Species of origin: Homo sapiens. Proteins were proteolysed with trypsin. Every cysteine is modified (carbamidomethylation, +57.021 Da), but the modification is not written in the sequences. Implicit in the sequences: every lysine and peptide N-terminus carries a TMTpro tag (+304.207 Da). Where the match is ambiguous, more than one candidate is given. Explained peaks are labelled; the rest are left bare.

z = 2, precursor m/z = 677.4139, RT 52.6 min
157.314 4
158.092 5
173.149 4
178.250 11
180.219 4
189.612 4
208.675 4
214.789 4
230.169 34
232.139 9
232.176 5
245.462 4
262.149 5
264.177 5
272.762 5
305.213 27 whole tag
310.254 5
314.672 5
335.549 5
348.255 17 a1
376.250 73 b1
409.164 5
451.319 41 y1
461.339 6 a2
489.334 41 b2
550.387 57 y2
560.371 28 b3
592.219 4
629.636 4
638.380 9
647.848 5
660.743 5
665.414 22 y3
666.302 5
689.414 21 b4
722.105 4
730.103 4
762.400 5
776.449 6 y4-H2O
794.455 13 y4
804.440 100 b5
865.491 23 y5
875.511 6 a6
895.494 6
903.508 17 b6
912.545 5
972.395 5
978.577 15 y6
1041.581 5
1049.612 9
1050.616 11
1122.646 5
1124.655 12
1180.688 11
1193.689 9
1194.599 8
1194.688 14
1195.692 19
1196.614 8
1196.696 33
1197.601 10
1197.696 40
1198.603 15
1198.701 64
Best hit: ALAEDVK
Estimated probability: 0.99
Modified residues: only the fixed ones
Cleavages seen: 6 of 6
Organism: Homo sapiens